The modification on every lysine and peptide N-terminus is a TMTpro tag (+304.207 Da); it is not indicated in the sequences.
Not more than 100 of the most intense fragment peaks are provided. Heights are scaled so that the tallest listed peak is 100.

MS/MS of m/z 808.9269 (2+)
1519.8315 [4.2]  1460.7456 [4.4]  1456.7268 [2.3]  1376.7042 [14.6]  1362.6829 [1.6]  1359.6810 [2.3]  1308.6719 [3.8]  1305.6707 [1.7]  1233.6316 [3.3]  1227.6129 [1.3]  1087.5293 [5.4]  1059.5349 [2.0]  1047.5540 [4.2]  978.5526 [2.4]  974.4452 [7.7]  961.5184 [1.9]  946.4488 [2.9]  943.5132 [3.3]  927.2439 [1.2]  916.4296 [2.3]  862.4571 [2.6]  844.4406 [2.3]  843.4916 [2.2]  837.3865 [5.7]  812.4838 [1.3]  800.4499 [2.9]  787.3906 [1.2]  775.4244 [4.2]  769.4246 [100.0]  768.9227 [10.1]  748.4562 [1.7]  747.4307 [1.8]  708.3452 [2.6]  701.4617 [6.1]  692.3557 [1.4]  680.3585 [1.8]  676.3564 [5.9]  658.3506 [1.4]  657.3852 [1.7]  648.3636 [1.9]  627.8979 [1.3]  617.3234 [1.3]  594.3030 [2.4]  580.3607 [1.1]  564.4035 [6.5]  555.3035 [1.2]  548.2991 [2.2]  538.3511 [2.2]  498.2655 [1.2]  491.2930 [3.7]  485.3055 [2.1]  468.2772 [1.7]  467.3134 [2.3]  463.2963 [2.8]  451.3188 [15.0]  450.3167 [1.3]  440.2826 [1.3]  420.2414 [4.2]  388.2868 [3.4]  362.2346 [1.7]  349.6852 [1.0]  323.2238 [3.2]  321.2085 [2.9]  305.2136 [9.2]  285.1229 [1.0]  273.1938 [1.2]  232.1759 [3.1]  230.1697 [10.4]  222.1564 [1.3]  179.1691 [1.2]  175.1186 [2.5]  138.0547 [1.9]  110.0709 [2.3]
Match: YW(+3.99)EEYSK (0.40)
Ion assignments: {"451.32": "y1", "305.21": "cleaved tag", "916.43": "b4", "538.35": "y2", "468.28": "b1", "658.35": "b2", "440.28": "a1", "787.39": "b3"}

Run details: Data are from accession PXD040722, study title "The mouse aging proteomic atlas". The sample material stems from Mus musculus. Recorded for this sample: strain: C57BL/6J; genotype: wild type; mixed in run: ages 6, 15, 24 and 30 months. Peptides were generated by digestion with trypsin. The peptides were measured on Orbitrap Fusion Lumos.